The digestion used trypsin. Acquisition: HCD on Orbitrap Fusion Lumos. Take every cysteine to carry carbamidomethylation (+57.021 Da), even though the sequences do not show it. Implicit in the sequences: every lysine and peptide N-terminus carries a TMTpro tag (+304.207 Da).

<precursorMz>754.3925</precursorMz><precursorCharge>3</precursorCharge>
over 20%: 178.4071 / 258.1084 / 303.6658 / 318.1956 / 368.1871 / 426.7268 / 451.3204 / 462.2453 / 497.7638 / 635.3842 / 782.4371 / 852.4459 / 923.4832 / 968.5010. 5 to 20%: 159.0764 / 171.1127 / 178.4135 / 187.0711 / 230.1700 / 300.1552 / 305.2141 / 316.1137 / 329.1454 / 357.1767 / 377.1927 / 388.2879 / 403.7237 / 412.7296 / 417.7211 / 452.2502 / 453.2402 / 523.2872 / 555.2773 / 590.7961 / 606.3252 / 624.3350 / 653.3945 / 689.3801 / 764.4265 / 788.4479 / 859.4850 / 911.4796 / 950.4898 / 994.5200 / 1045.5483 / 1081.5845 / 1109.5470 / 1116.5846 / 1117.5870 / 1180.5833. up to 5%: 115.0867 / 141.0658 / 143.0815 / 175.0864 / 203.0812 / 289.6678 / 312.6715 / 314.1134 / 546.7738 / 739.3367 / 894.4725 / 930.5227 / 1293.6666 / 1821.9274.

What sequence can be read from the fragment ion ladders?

Precursor: m/z 754.3925; charge: 3+; neutral mass: 2260.156 Da.

y-ion ladder, read starting at the C-terminus, from H2O plus a proton (19.018):
y1 451.3204: +432.3026 = K(+304.21)
y? 653.3945: +202.0741 = possibly A + M, or D + S
y? 782.4371: +129.0426 = E
y? 911.4796: +129.0425 = E
y? 968.5010: +57.0214 = G
y? 1081.5845: +113.0835 = L/I
Last y ion to whole peptide (MH+): 1179.58 = a gap (residues unknown)

b ladder, read from the N-terminal end, beginning with a proton (1.007):
b1 452.2502: +451.2429 = M(+15.99) with the terminal +304.21
b2 523.2872: +71.0370 = A
b3 624.3350: +101.0478 = T
b5 852.4459: +228.1109 = possibly D + L/I, or E + V, or M + P
b6 923.4832: +71.0373 = A
b7 994.5200: +71.0368 = A
b8 1109.5470: +115.0270 = D
b9 1180.5833: +71.0363 = A
b10 1293.6666: +113.0833 = L/I

Together the steps give M[+15.9949]AT<228.1109>AADALGEE<202.0741>K, with each open stretch written as its mass. I and L are not distinguished.

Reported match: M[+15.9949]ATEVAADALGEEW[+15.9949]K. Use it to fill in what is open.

228.1109 Da is EV, whose residues add up to 228.111.
202.0741 Da is W[+15.9949], whose residues add up to 202.074.
The whole peptide comes to 2260.154 Da, against 2260.156 measured.

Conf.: probable
Marked peaks: [(258.11, "AAD internal"), (300.16, "EVA internal"), (305.21, "cleaved tag"), (316.11, "GEE internal"), (329.15, "AADA internal"), (357.18, "VAAD internal"), (451.32, "y1"), (452.25, "b1"), (523.29, "b2"), (606.33, "b3-H2O"), (624.34, "b3"), (635.38, "y2-H2O"), (653.39, "y2"), (689.38, "b4-CH4SO"), (764.43, "y3-H2O"), (782.44, "y3"), (788.45, "b5-CH4SO"), (852.45, "b5"), (859.49, "b6-CH4SO"), (911.48, "y4"), (923.48, "b6"), (930.52, "b7-CH4SO"), (950.49, "y5-H2O"), (968.50, "y5"), (994.52, "b7"), (1045.55, "b8-CH4SO"), (1081.58, "y6"), (1109.55, "b8"), (1116.58, "b9-CH4SO"), (1117.59, "b9-CH4SO isotope"), (1180.58, "b9"), (1293.67, "b10")]